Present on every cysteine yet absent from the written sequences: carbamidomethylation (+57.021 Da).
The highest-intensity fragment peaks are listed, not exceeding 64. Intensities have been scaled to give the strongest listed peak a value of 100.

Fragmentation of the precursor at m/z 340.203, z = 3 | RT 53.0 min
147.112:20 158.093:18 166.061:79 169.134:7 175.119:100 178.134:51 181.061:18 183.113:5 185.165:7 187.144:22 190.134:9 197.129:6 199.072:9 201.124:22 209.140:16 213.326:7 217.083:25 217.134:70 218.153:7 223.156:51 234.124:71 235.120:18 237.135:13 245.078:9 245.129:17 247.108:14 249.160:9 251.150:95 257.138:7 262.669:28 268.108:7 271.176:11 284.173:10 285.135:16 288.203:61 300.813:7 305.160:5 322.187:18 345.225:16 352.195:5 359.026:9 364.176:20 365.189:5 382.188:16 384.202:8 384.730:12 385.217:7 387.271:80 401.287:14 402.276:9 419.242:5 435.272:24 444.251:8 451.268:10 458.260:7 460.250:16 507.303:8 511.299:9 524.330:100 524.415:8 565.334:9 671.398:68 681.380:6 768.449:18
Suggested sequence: LHPFHVIR [0.99]
Modified residues: none | Molecular formula: C49H75N15O9 | Measured neutral mass: 1017.587 Da | Stretches of unproven order: L1-H2
Labelled peaks:
m/z 158.093: y1-NH3
m/z 175.119: y1
m/z 209.140: int. HV-CO
m/z 217.134: int. PF-CO
m/z 223.156: a2
m/z 235.120: int. HP
m/z 237.135: int. HV
m/z 245.129: int. PF
m/z 251.150: b2
m/z 257.138: int. FH-CO
m/z 262.669: y4^2
m/z 271.176: y2-NH3
m/z 285.135: int. FH
m/z 288.203: y2
m/z 382.188: int. HPF
m/z 384.202: int. FHV
m/z 384.730: y6^2
m/z 387.271: y3
m/z 507.303: y4-NH3
m/z 524.330: y4
m/z 671.398: y5
m/z 768.449: y6

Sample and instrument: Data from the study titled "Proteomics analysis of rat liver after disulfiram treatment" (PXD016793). Derived from Rattus norvegicus. The sample: strain: Sprague-Dawley; material: liver; treatment: disulfiram; dose: 100 mg/kg body weight; medium: standard diet; time: 12 weeks. Proteins were cut into peptides with trypsin. Precursors were fragmented using HCD; instrument: Q Exactive.